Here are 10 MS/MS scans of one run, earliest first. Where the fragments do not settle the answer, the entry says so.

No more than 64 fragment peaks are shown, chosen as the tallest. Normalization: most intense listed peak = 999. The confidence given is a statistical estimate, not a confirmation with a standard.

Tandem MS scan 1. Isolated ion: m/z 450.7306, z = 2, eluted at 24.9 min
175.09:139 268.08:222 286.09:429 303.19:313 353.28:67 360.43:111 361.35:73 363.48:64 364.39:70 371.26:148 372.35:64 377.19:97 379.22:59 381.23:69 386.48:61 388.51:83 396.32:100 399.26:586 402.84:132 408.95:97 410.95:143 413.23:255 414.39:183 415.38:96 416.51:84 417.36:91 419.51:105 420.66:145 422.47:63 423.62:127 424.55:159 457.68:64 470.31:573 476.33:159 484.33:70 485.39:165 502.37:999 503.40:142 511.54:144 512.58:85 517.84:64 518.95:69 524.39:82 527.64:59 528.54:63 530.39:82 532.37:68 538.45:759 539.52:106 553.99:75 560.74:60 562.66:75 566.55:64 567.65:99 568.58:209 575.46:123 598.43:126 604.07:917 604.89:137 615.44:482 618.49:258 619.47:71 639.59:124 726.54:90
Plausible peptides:
1. (fo)-EQLAQQR | highly likely
Labelled peaks:
502.37  y4
399.26  b3
470.31  b4
615.44  y5
286.09  b2
303.19  y2
268.08  b2-18
371.26  a3
503.40  y4 isotope
175.09  y1
598.43  b5 or y5-17
726.54  b6 or y6-17
484.33  y4-18
381.23  b3-18

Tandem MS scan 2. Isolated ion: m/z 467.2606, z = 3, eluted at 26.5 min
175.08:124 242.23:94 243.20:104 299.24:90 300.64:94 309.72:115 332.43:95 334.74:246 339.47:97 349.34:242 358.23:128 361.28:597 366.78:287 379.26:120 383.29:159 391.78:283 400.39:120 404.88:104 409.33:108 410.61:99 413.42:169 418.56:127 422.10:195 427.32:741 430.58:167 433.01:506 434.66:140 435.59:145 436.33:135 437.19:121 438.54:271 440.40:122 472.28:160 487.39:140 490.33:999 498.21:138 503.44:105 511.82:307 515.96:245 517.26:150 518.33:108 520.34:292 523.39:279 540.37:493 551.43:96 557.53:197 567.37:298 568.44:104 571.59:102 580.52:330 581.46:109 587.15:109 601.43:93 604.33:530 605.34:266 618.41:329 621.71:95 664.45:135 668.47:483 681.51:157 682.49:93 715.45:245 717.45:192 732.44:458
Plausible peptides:
1. K(cam)LQLQNQESVR | about even
2. (cam)-KLQLQNQESVR | less likely
Labelled peaks (best match):
490.33  y4
427.32  b3
361.28  y3
540.37  b4
668.47  b5
732.44  y6
618.41  y5
520.34  b8^2+
366.78  y6^2+
391.78  b6^2+
523.39  b4-17
334.74  b5^2+
472.28  y4-18
487.39  y8^2+
175.08  y1
309.72  y5^2+
409.33  b3-18
551.43  y9^2+
299.24  b2

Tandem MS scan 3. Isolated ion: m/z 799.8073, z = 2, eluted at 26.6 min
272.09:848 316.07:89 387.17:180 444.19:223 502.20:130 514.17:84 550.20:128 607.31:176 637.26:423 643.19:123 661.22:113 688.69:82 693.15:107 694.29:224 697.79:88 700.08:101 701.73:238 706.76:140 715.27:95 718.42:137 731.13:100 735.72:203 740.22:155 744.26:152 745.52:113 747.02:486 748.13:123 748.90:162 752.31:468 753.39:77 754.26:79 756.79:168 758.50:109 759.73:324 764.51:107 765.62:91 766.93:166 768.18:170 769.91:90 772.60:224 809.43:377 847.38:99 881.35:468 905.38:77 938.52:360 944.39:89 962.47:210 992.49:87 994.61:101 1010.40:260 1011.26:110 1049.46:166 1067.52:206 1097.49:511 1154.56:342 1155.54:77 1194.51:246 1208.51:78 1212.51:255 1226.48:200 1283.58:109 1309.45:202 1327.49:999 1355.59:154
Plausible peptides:
1. (cam)-GEEESEEDSYDPR | less likely
2. GEEE(cam)SEEDSYDPR | less likely
3. GEE(cam)ESEEDSYDPR | less likely
4. GE(cam)EESEEDSYDPR | less likely
Labelled peaks (best match):
1327.49  b11
272.09  y2
1097.49  y9
752.31  y6
881.35  y7
637.26  y5
1010.40  y8
1212.51  b10
1309.45  b11-18
1226.48  y10
387.17  y3
1049.46  b9
1355.59  y11
502.20  b4
550.20  y4
1011.26  y8 isotope
847.38  b7
944.39  b8-18
1208.51  y10-18
753.39  y6 isotope

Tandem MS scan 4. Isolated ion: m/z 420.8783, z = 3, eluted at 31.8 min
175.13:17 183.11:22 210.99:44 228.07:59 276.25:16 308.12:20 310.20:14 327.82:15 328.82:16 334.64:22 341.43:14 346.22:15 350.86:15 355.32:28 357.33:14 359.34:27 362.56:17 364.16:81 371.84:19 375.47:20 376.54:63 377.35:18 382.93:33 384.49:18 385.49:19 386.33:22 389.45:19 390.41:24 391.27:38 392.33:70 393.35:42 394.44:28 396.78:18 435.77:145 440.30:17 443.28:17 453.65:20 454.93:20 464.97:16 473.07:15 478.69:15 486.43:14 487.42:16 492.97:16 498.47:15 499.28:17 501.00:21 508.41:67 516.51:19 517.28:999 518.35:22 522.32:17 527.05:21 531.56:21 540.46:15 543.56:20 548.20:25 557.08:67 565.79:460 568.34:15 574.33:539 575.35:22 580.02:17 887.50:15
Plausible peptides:
1. LNYSDH(cam)DVIK | about even
2. LNYSDHD(cam)VIK | less likely
Labelled peaks (best match):
517.28  y8^2+
574.33  y9^2+
435.77  y7^2+
392.33  y6^2+
228.07  b2
391.27  b3
359.34  y3

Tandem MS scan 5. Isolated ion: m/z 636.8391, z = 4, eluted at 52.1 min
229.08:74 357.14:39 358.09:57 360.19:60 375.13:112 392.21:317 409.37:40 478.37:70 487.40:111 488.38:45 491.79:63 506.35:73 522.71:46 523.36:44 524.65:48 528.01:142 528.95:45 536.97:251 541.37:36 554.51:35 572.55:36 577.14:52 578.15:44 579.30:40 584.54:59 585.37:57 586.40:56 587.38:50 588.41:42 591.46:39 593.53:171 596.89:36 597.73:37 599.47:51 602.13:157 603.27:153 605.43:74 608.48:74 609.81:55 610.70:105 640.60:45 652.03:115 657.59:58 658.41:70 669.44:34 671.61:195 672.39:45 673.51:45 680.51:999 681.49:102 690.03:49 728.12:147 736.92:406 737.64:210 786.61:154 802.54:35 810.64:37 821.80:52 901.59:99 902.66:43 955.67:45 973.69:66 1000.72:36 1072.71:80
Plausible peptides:
1. ELKESAPFAVIGSNTVVEAK(glut)GQR | more likely than not
Labelled peaks:
680.51  y12^2+
736.92  y13^2+
536.97  b10^2+
671.61  y12-18^2+
593.53  b11^2+
602.13  y4
786.61  y14^2+
728.12  y13-18^2+
528.01  b10-18^2+
652.03  y11^2+
487.40  b9^2+
901.59  y7
1072.71  b10
658.41  b6
973.69  b9
360.19  y3
673.51  y5
1000.72  y8
802.54  y6

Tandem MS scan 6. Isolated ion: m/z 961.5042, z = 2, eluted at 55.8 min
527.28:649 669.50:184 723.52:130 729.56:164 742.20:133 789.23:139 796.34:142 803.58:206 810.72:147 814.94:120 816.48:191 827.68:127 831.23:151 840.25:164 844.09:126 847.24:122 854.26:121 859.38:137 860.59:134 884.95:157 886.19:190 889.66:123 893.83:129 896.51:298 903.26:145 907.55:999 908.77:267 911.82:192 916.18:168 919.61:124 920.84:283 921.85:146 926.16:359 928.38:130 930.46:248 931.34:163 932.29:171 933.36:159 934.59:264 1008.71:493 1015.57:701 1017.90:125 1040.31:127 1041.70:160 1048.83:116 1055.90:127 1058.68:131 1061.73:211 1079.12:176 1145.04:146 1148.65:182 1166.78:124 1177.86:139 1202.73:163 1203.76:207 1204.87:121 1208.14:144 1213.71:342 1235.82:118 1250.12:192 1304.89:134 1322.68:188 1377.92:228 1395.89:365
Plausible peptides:
1. (fo)-ALAGLQSSSATPSPVPSPAR | about even
Labelled peaks:
907.55  y9
1015.57  b11
527.28  y5
1008.71  y10
1395.89  b15
896.51  b10-18
1322.68  y14-18
669.50  b7
1148.65  y12-18
723.52  y7
1166.78  y12

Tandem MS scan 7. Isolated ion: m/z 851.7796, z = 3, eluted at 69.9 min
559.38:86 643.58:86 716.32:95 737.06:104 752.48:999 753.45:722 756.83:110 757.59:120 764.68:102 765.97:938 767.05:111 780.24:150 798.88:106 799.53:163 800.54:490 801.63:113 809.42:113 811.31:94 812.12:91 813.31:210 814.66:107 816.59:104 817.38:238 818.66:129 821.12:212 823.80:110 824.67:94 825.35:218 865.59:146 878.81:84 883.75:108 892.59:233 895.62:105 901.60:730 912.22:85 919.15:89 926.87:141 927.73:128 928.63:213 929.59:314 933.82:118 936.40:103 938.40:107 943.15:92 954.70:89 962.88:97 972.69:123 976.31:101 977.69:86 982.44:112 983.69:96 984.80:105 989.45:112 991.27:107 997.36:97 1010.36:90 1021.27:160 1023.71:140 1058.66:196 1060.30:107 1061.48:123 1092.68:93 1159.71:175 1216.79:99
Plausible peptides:
1. (fo)-FSLYQHQGGLGSQVSALPPNGLVR | less likely
Labelled peaks:
752.48  y7
765.97  b14^2+
901.60  b17^2+
800.54  b15-18^2+
1159.71  b10
865.59  y8
1023.71  y10
809.42  b15^2+
989.45  b8
1216.79  b11
716.32  b13^2+

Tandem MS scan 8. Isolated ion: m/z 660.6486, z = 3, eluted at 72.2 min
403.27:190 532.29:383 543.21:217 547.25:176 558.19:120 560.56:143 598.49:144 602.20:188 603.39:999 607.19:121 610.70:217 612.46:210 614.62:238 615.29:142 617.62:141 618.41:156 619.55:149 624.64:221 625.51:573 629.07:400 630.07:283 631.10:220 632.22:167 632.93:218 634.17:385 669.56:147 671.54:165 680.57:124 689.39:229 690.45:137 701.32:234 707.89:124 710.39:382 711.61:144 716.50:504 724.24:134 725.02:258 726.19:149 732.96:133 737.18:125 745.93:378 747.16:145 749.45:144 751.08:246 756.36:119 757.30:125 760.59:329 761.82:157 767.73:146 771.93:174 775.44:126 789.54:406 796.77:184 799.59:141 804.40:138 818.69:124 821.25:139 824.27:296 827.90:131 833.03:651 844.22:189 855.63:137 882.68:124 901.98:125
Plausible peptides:
1. (fo)-SSLSSAQADFNQLAELDR | less likely
2. S(fo)SLSSAQADFNQLAELDR | less likely
3. SS(fo)LSSAQADFNQLAELDR | less likely
4. SSLSS(fo)AQADFNQLAELDR | less likely
Labelled peaks (best match):
603.39  y5
833.03  y15^2+
716.50  y6
789.54  b15^2+ or y14^2+
532.29  y4
710.39  y12^2+
745.93  y13^2+
725.02  b14^2+
689.39  b7 or b13^2+
632.93  b12^2+
403.27  y3 or b4

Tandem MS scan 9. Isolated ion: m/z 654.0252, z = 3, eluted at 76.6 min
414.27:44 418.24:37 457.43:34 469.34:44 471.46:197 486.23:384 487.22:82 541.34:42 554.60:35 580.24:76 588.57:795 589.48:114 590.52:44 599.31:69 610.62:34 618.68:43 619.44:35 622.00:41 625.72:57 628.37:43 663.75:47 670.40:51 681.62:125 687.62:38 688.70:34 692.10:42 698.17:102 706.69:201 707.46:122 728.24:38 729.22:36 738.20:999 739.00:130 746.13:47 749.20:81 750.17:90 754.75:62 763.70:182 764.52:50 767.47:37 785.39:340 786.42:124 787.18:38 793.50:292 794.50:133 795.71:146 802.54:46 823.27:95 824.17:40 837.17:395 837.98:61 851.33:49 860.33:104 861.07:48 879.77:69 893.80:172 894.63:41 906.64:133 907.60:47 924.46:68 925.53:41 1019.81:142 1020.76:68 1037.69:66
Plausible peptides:
1. (fo)-GREDIADRLISASLFLR | highly likely
Labelled peaks:
738.20  y13^2+
588.57  y10^2+
837.17  b15^2+
486.23  b4
785.39  b7
793.50  y7
471.46  b8^2+
763.70  b14^2+
893.80  b16^2+
795.71  y14^2+
1019.81  y9
794.50  y7 isotope
906.64  y8
681.62  y12^2+
786.42  b7 isotope
860.33  y15^2+
487.22  b4 isotope
599.31  b5
1020.76  y9 isotope
670.40  b6
907.60  y8 isotope

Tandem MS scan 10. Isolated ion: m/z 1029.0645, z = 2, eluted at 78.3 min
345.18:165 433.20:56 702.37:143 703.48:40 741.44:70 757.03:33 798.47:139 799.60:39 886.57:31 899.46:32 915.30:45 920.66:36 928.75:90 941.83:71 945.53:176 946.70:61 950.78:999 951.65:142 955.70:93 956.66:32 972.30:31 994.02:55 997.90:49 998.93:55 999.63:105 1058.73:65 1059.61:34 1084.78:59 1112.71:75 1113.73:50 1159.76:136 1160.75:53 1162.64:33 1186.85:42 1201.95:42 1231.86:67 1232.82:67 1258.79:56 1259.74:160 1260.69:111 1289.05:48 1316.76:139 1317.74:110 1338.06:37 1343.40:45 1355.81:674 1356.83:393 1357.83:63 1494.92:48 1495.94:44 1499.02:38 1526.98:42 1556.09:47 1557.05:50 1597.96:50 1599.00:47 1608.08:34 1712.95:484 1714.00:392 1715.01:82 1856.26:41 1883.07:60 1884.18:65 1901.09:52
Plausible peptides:
1. (fo)-EAGFLRPVTIFGPIADVAR | highly likely
Labelled peaks:
950.78  y18^2+
1355.81  y13
1712.95  b16
1356.83  y13 isotope
1714.00  b16 isotope
945.53  y9
345.18  y3
1259.74  b11
702.37  b6
1316.76  b12
798.47  y8
1159.76  y11
1260.69  b11 isotope
1317.74  b12 isotope
999.63  b9
1112.71  b10
741.44  y7
1058.73  y10
946.70  y9 isotope
1258.79  y12
433.20  b4
1160.75  y11 isotope
1113.73  b10 isotope
1597.96  b15
1494.92  y14-17
1599.00  b15 isotope
915.30  y17^2+
1495.94  y14-17 isotope
1526.98  b14
703.48  b6 isotope
1059.61  y10 isotope
886.57  y16^2+

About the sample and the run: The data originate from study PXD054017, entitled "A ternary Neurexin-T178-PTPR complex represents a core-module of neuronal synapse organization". The study's record names Mus musculus and Rattus norvegicus. Experimental condition: material: brain membrane fraction; treatment: affinity purification with anti-RTN4R; method: Orbitrap Elite, CID top10. Enzyme used for proteolysis: trypsin. Low-resolution MS/MS; allow 0.5 m/z on fragment masses.